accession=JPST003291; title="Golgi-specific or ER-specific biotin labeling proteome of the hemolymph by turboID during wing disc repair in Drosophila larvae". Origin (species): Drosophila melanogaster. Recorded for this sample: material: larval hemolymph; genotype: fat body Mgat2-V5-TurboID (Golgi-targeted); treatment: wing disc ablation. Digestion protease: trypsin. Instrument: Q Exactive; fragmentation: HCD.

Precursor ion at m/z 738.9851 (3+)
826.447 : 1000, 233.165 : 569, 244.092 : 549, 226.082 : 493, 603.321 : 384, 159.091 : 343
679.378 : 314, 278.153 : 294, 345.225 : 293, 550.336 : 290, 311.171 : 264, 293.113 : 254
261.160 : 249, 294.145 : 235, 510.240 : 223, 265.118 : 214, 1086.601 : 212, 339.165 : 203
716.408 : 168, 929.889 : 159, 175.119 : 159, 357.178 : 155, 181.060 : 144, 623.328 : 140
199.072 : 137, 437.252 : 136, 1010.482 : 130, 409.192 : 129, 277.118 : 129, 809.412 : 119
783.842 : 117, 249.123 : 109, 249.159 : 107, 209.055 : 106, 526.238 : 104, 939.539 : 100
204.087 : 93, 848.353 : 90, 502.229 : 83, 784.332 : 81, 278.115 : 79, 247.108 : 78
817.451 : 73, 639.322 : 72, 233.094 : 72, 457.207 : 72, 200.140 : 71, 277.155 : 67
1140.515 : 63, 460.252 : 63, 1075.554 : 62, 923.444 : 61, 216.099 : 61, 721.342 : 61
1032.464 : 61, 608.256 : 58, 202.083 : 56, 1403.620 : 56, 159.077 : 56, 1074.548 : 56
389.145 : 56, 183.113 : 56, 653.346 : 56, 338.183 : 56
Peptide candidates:
* ENIYEYNQESNWLTMMK and a sodium ion in place of a proton (+21.982 Da), position not fixed by the fragments - probable, 90%
Source protein: Larval serum protein 1 alpha chain (Lsp1alpha, P11995) | Residues: 274-290 | Neutral mass: 2213.933 Da
Peak assignments: 159.091 (W immonium), 216.099 (a(2)+), 226.082 (b(2)-H2O+), 244.092 (b(2)+), 247.108 (y(4)-NH3++), 278.153 (y(2)+), 339.165 (b(3)-H2O+), 357.178 (b(3)+), 409.192 (y(3)+), 502.229 (b(4)-H2O+), 510.240 (y(4)+), 623.328 (y(5)+), 783.842 (y(12)++), 809.412 (y(6)+), 848.353 (y(13)++), 923.444 (y(7)+), 929.889 (y(14)++), 1010.482 (y(8)+), 1403.620 (y(11)+)